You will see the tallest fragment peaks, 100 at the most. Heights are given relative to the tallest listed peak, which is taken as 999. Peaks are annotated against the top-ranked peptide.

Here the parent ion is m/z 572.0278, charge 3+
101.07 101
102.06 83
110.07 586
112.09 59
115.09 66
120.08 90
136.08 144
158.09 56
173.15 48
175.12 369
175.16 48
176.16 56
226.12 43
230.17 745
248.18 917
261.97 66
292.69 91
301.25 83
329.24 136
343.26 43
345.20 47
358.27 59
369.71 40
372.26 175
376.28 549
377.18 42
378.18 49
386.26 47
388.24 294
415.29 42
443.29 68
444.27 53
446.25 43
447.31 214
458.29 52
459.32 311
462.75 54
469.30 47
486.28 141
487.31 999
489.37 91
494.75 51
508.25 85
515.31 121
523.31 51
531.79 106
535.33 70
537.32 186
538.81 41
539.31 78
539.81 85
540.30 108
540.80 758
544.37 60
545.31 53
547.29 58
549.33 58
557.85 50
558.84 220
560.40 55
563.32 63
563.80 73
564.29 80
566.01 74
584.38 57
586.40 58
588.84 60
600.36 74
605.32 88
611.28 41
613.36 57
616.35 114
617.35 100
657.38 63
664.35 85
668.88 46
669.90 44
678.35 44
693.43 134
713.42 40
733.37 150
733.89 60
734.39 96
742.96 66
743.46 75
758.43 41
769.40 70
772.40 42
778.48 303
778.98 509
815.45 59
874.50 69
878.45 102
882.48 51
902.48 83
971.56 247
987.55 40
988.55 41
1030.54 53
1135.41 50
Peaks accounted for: 376.28 = y1; 489.37 = y2; 560.40 = y3; 874.50 = y6; 971.56 = y7; 486.28 = y7(2+); 693.43 = y9(2+); 329.24 = b1; 386.26 = b2; 372.26 = b3(2+); 549.33 = b6(2+); 613.36 = b8(2+); 669.90 = b9(2+); 301.25 = a1; 358.27 = a2; 566.01 = parent-18(3+); 230.17 = intact tag
Call: (tmt)-VGK(tmt)PPC(cam)GALK(tmt) (confidence 99%)
Modifications: a TMT 6/10/11-plex tag on the N-terminus, a TMT 6/10/11-plex tag on K3, carbamidomethylation on C6 and a TMT 6/10/11-plex tag on K10
Formula: C69[13C]12H139N16[15N]3O18S
Theoretical neutral mass: 1713.0580 Da
Precursor mass error: +2.1 ppm
Measured neutral mass: 1713.062 Da
Order not shown by the fragments: P5-C6

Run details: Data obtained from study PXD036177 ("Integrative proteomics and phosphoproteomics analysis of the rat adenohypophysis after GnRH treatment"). The material is from Rattus norvegicus. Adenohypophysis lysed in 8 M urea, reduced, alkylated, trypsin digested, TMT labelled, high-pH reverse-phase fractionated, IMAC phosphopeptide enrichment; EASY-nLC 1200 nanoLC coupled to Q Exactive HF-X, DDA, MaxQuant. The protease here was trypsin. The peptide ions were fragmented by HCD.